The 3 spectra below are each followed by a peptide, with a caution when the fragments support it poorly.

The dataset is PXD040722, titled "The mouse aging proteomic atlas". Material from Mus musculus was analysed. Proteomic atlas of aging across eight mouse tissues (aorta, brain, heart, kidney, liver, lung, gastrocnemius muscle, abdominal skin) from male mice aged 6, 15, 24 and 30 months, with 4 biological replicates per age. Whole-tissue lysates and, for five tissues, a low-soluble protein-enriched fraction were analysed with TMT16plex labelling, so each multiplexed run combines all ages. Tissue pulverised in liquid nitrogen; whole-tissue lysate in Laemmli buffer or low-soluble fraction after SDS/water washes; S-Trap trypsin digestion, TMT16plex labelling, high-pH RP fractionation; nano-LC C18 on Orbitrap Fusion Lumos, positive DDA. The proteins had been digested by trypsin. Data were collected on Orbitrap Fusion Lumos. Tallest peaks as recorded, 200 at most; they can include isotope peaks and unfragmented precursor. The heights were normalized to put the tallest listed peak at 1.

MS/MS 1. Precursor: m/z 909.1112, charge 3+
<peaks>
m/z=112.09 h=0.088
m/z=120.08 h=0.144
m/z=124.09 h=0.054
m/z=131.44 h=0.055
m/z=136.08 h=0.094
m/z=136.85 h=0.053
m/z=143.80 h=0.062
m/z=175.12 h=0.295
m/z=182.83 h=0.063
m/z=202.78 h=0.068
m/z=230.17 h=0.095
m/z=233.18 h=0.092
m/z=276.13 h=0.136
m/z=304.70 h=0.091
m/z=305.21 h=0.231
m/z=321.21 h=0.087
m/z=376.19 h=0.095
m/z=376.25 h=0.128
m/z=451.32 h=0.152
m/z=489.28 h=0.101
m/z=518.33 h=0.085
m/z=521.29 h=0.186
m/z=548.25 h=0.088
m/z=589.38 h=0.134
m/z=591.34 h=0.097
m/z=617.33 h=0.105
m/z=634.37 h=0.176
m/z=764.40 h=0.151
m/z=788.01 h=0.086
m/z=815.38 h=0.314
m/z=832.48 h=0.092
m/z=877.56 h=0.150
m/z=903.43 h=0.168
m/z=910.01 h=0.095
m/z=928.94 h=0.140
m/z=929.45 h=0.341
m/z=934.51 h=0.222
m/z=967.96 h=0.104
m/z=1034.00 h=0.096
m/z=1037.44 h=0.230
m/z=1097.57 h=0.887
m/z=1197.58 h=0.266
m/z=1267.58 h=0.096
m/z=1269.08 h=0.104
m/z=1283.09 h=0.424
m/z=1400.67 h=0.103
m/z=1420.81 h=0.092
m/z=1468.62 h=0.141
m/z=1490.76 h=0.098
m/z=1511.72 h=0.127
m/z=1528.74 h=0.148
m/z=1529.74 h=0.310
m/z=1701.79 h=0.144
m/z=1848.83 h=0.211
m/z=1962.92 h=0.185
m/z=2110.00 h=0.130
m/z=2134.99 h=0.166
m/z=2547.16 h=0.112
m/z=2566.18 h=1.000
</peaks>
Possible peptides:
1. [+304.2071]-ATNYN[+0.9840]RGDQSTDYGIFQINSR, probability 0.98
Theoretical neutral mass: 2724.3064 Da | Bond coverage: 13 of 20 | Protein match: Lysozyme C-2 (Lyz2, P08905)
Peaks accounted for: 1097.57 = y9 | 175.12 = y1 | 1197.58 = b8 | 305.21 = intact tag | 934.51 = y8 | 1848.83 = b14 | 903.43 = precursor-NH3+++ | 2134.99 = y18 | 764.40 = y6 | 1528.74 = y13 | 120.08 = immonium F | 928.94 = y16++ | 376.25 = b1 | 1511.72 = y13-NH3 | 617.33 = y5 | 1400.67 = y12 | 489.28 = y4 | 591.34 = b3 | 376.19 = y3 | 136.08 = immonium Y | 112.09 = immonium R-NH3

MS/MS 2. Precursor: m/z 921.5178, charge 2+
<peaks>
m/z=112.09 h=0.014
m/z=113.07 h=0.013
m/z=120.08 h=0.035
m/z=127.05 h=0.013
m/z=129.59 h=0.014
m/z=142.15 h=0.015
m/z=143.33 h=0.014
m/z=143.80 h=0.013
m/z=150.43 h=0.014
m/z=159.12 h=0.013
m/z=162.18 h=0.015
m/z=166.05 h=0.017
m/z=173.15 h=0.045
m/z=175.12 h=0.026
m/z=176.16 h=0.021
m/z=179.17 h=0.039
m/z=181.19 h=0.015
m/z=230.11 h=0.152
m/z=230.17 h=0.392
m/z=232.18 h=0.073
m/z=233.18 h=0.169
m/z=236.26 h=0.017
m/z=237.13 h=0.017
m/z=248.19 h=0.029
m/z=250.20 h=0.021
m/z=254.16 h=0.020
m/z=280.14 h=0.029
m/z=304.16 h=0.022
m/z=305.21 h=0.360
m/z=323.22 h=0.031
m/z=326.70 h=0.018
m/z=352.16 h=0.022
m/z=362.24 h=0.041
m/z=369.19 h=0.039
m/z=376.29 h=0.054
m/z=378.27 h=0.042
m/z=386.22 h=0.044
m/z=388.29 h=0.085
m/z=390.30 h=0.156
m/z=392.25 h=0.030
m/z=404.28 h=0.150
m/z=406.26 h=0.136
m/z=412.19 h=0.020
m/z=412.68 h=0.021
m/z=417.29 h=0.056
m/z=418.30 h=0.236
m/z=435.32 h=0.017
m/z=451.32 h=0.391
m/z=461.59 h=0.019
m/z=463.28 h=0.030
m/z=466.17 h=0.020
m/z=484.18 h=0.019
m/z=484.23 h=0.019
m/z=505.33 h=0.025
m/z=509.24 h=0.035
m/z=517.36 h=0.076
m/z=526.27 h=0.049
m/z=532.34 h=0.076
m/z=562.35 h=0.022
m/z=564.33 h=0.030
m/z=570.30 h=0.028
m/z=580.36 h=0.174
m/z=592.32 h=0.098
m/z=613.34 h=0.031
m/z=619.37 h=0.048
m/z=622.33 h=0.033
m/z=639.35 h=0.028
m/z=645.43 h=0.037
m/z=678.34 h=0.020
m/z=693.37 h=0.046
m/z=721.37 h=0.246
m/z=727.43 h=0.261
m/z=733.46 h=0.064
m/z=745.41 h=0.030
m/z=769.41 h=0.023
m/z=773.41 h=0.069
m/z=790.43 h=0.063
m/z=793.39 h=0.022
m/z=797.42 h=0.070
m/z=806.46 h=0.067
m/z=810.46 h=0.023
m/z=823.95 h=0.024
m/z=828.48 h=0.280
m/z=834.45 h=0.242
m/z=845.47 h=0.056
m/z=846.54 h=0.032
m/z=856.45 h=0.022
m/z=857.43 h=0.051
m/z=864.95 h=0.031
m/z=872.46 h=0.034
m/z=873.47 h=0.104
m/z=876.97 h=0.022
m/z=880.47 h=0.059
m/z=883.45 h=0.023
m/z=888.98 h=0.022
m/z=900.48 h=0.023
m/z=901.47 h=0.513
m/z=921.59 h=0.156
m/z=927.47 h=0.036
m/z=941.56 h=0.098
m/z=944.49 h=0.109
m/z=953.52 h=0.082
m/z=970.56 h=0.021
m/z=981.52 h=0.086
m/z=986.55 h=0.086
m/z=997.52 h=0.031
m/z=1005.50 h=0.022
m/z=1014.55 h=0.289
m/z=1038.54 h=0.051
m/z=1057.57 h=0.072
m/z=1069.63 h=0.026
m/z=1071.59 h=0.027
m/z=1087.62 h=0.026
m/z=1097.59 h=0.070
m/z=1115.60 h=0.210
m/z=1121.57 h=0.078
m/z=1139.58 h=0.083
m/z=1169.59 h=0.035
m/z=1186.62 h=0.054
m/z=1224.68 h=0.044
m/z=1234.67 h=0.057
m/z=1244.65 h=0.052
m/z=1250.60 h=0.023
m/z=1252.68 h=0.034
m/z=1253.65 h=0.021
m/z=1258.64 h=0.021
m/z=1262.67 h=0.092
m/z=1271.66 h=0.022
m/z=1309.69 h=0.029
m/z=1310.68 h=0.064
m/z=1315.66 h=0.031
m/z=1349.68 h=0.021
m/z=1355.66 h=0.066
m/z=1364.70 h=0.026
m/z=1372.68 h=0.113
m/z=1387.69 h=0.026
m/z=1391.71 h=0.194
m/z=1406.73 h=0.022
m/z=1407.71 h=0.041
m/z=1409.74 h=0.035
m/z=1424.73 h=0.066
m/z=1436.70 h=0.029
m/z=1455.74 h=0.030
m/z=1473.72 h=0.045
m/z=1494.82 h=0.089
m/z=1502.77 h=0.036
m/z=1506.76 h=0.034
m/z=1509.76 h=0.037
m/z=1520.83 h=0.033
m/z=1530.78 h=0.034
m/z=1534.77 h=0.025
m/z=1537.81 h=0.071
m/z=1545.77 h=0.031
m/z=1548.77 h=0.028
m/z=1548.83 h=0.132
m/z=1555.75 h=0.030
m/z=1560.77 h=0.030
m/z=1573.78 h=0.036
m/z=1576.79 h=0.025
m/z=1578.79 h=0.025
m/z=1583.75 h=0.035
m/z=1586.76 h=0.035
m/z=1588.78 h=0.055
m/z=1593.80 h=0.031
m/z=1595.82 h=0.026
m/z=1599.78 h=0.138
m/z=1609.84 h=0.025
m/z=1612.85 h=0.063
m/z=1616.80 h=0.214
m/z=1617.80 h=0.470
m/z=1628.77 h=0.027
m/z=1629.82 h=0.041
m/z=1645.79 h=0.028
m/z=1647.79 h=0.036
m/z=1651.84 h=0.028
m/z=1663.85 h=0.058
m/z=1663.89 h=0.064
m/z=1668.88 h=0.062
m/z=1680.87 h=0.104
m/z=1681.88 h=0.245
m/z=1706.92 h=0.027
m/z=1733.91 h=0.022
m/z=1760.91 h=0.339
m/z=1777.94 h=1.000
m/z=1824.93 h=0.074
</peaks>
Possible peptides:
1. [+304.2071]-LND[-18.0106]GSQITFEK[+304.2071], probability 0.55
2. [+304.2071]-LNDGS[-18.0106]QITFEK[+304.2071], probability 0.30
The peaks do not settle the modification site.
Protein match: Apoptosis-inducing factor 1, mitochondrial (Aifm1, Q9Z0X1)
Peaks accounted for, taking the likeliest candidate: 901.47 = b6 | 451.32 = y1 | 305.21 = intact tag | 1014.55 = b7 | 828.48 = y4 | 727.43 = y3 | 418.30 = b1 | 1115.60 = b8 | 1391.71 = b10 | 580.36 = y2 | 390.30 = a1 | 873.47 = a6 | 941.56 = y5 | 1262.67 = b9 | 986.55 = a7 | 532.34 = b2 | 1097.59 = b8-H2O | 773.41 = b5 | 1424.73 = y10 | 1310.68 = y9 | 1234.67 = a9 | 1244.65 = b9-H2O | 1407.71 = y10-NH3 | 120.08 = immonium F | 997.52 = b7-NH3 | 883.45 = b6-H2O | 810.46 = y4-H2O | 1406.73 = y10-H2O | 562.35 = y2-H2O

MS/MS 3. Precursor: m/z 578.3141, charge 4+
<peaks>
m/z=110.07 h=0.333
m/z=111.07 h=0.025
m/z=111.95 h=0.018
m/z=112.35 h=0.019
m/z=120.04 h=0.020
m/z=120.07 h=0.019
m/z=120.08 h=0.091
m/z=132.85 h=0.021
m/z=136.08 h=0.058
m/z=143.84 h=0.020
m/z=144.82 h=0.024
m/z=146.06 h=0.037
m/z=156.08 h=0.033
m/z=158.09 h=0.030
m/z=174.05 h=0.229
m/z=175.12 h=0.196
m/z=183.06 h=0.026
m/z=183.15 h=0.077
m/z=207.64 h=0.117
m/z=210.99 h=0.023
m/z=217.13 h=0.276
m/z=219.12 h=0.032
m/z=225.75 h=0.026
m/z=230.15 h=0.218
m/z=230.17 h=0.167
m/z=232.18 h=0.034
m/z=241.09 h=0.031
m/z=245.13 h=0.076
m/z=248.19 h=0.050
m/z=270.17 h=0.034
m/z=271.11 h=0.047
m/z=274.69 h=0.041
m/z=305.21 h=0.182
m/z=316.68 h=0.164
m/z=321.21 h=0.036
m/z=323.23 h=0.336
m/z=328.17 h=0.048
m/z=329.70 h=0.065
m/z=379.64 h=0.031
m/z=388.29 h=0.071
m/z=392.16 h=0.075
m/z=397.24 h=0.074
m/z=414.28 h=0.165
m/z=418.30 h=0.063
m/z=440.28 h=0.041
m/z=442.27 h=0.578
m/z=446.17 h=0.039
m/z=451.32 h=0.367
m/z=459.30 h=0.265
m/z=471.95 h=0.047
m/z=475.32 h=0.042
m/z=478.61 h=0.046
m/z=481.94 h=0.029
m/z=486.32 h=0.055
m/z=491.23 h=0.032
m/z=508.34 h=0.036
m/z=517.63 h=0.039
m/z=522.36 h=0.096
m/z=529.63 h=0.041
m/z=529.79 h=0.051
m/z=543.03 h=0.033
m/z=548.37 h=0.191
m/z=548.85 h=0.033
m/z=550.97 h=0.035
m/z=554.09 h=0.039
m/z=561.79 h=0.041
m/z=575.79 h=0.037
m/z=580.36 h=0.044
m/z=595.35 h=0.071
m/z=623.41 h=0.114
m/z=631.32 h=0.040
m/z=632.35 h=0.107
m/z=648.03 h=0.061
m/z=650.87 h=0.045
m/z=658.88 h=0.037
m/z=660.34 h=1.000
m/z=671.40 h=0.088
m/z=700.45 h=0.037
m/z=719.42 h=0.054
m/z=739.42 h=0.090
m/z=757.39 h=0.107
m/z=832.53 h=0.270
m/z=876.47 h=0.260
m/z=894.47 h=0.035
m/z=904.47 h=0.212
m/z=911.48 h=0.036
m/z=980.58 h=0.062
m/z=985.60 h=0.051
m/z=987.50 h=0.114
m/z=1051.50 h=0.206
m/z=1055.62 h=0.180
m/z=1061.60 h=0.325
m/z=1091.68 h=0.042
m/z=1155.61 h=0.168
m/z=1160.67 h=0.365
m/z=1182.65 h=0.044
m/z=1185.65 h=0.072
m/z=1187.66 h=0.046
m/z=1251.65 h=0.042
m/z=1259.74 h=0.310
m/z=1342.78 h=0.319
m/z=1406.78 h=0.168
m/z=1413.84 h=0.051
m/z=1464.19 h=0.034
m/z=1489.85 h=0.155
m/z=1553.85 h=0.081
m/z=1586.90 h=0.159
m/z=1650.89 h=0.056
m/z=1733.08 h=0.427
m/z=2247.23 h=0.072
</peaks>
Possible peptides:
1. [+304.2071]-HW[+31.9898]PFM[+15.9949]VVNDAGRPK[+304.2071], probability 0.90
Theoretical neutral mass: 2309.2236 Da | Bond coverage: 10 of 13 | Protein match: Heat shock cognate 71 kDa protein (Hspa8, P63017)
Peaks accounted for: 660.34 = b2 | 442.27 = b1 | 451.32 = y1 | 1160.67 = y8 | 110.07 = immonium H | 1061.60 = y7 | 1342.78 = y10-CH4SO | 1259.74 = y9 | 217.13 = int(PF-CO) | 832.53 = y5 | 876.47 = a4 | 904.47 = b4 | 1051.50 = b5 | 548.37 = y2 | 305.21 = intact tag | 1406.78 = y10 | 414.28 = a1 | 1586.90 = y12-CH4SO | 1489.85 = y11-CH4SO | 987.50 = b5-CH4SO | 632.35 = a2 | 757.39 = b3 | 120.08 = immonium F | 1553.85 = y11 | 245.13 = int(PF) | 392.16 = int(PFM[+15.9949]) | 1650.89 = y12 | 274.69 = y2++ | 575.79 = b6++ | 550.97 = y12+++ | 111.07 = immonium H isotope